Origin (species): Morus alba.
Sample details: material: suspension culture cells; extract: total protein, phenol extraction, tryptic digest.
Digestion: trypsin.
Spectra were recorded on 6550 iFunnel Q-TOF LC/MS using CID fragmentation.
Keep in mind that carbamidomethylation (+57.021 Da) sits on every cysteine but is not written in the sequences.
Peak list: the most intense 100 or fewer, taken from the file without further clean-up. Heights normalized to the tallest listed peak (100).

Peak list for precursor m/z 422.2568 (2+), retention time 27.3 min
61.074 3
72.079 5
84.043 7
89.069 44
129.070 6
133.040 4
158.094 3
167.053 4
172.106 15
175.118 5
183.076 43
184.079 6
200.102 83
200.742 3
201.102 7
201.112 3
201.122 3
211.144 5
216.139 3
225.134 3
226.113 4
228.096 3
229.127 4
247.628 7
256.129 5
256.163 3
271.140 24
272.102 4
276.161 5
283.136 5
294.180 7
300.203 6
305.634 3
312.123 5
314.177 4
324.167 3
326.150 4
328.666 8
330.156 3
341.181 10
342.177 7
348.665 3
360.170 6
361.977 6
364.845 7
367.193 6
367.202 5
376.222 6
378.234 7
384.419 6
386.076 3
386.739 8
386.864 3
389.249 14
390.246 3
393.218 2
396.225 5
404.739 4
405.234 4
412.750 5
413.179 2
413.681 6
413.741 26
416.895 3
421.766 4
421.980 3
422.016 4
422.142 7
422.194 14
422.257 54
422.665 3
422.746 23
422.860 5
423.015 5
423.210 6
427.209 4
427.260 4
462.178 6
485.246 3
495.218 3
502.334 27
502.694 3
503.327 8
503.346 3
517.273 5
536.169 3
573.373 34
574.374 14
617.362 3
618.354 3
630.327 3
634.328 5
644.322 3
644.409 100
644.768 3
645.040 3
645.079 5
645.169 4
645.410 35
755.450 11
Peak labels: 175.12 y1 +R; 389.25 y3 +LT; 502.33 y4 +L; 573.37 y5 +A; 644.41 y6 +A; 386.74 y7²⁺ +Q; 200.10 b2 +AQ; 271.14 b3 +A; 342.18 b4 +A; 158.09 y1-NH3; 183.08 b2-NH3; 324.17 b4-H2O; 172.11 a2; 413.74 parent-NH3²⁺; 422.26 parent²⁺; 256.16 int AAL; 184.08 b2-NH3 isotope; 574.37 y5 isotope
Call: AQAALLTR - 99%
Explained intensity: 50%
Bonds covered: 6 of 7
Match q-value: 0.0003
Measured neutral mass: 842.499 Da
Order not shown by the fragments: L6-T7